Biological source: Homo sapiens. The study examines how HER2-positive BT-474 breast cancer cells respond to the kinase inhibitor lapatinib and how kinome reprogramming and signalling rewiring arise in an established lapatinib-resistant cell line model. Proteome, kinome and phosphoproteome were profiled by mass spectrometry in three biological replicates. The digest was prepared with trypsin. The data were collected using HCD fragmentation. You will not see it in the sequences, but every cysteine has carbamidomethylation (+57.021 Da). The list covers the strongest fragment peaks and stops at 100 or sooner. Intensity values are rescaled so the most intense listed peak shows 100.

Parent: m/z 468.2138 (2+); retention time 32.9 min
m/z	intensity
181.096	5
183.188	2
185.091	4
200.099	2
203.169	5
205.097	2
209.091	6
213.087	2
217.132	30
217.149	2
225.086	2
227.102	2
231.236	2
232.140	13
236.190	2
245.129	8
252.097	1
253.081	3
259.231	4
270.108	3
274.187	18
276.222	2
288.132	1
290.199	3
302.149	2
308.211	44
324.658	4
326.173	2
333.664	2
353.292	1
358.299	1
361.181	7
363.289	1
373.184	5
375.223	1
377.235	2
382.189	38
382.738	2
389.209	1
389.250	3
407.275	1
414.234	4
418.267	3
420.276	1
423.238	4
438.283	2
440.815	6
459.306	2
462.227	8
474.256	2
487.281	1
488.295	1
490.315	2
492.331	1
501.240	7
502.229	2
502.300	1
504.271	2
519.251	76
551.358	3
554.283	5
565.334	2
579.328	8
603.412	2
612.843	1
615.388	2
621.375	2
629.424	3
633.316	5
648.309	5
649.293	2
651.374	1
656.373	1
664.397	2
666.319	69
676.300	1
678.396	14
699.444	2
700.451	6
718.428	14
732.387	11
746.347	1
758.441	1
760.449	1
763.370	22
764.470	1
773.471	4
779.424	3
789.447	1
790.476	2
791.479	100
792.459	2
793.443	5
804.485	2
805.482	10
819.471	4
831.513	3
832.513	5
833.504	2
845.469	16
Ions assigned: 232.140: y(2) +GR, 361.181: y(3) +E, 462.227: y(4) +T, 519.251: y(5) +G, 666.319: y(6) +F, 333.664: y(6)++, 763.370: y(7) +P, 382.189: y(7)++, 270.108: b(2) +(carb)-EP, 501.240: y(5)-H2O, 502.229: y(5)-NH3, 648.309: y(6)-H2O, 649.293: y(6)-NH3, 324.658: y(6)-H2O++, 746.347: y(7)-NH3, 373.184: y(7)-H2O++, 252.097: b(2)-H2O, 302.149: internal-PFG
Leading candidate: (carb)-EPFGTEGR (confidence 99%)
Formula: C39H58N12O15; Calculated mass: 934.4145 Da; Mass error: -1.5 ppm; Intensity explained: 38%; Cleavages seen: 6 of 7; Species: Homo sapiens; Neutral mass: 934.413 Da